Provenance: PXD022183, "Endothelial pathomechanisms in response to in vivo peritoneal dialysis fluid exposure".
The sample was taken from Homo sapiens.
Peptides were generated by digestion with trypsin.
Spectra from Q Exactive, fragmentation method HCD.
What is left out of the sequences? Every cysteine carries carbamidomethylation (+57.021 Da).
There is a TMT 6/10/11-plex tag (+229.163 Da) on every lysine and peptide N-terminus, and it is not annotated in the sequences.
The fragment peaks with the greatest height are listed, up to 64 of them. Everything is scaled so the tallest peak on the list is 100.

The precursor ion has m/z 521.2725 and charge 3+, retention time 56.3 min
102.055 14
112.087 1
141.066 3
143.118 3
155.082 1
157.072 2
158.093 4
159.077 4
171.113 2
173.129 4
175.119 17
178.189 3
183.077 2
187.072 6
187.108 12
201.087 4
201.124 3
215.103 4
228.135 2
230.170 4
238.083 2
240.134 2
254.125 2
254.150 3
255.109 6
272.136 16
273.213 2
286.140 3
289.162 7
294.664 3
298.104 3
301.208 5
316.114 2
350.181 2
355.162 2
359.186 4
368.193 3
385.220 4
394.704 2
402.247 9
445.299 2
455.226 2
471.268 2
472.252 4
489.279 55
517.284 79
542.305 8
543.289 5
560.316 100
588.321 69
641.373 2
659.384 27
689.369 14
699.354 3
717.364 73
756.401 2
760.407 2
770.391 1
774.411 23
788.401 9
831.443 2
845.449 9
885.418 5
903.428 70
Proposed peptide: ATDAEADVASLNR (near certain)
Modified residues: only the fixed ones
Chemical formula: C61[13C]4H109N18[15N]O25
Monoisotopic mass: 1560.7947 Da
Precursor error: +0.6 ppm
Matched intensity: 93%
Neutral mass: 1560.796 Da
Identified fragments:
- immonium E, 102.055
- immonium R-NH3, 112.087
- int. AS-H2O, 141.066
- int. VA-CO, 143.118
- y1-NH3, 158.093
- int. AS, 159.077
- int. VA, 171.113
- int. SL-CO, 173.129
- y1, 175.119
- int. AE-H2O, 183.077
- int. DA, 187.072
- int. DV-CO, 187.108
- int. AE, 201.087
- int. SL, 201.124
- int. DV, 215.103
- int. LN, 228.135
- cleaved tag, 230.170
- y2-NH3, 272.136
- a1, 273.213
- int. ADV, 286.140
- y2, 289.162
- int. DAE-H2O, 298.104
- b1, 301.208
- int. DAE, 316.114
- y3-NH3, 385.220
- y4-H2O, 471.268
- y4-NH3, 472.252
- y4, 489.279
- b3, 517.284
- y5-H2O, 542.305
- y5-NH3, 543.289
- y5, 560.316
- b4, 588.321
- y6-H2O, 641.373
- y6, 659.384
- a5, 689.369
- b5-H2O, 699.354
- b5, 717.364
- y7-H2O, 756.401
- a6, 760.407
- b6-H2O, 770.391
- y7, 774.411
- b6, 788.401
- y8, 845.449
- b7-H2O, 885.418
- b7, 903.428